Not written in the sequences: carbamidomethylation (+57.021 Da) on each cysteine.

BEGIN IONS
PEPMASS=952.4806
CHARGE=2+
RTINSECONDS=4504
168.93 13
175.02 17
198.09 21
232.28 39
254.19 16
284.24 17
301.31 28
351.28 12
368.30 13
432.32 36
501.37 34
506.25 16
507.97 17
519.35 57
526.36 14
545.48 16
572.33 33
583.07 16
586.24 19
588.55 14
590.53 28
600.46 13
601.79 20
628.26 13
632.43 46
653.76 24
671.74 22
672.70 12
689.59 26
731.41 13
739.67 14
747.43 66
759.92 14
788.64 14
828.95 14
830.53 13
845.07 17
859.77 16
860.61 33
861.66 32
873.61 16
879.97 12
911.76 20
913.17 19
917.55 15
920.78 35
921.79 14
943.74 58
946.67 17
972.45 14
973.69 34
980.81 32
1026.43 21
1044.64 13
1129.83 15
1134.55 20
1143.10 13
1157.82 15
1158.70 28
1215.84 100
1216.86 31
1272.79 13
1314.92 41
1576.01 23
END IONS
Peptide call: ASGLGGM(+15.99)VGGQLLDLSAEGR
Conf.: almost certain
PTMs: oxidation on M7; Elemental formula: C78H134N24O29S; Calculated monoisotopic mass: 1902.9469 Da; Explained intensity: 58%; Cleavages seen: 14 of 19; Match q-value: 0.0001; Residues whose order the peaks leave open: A1-S2, G5-M7, G10-Q11, A17-E18
Explained peaks: 175.02 (y1), 198.09 (b3-H2O), 232.28 (y2), 301.31 (a4), 368.30 (b5-H2O), 432.32 (y4), 501.37 (y5-H2O), 519.35 (y5), 572.33 (b7-H2O), 590.53 (b7), 632.43 (y6), 689.59 (b8), 747.43 (y7), 788.64 (y16++), 845.07 (y17++), 860.61 (y8), 873.61 (y18++), 943.74 (prec-H2O++), 973.69 (y9), 1044.64 (b12), 1157.82 (b13), 1158.70 (y11), 1215.84 (y12), 1216.86 (y12 iso1), 1272.79 (b14), 1314.92 (y13), 1576.01 (y16)

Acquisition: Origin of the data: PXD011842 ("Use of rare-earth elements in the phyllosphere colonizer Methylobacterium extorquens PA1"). The sample comes from Methylorubrum extorquens PA1. The sample: strain: PA1; material: bacterial cells. The digest was prepared with trypsin. The instrument in this experiment was Orbitrap Fusion; ions were fragmented by HCD. Low-resolution MS/MS; allow 0.5 m/z on fragment masses.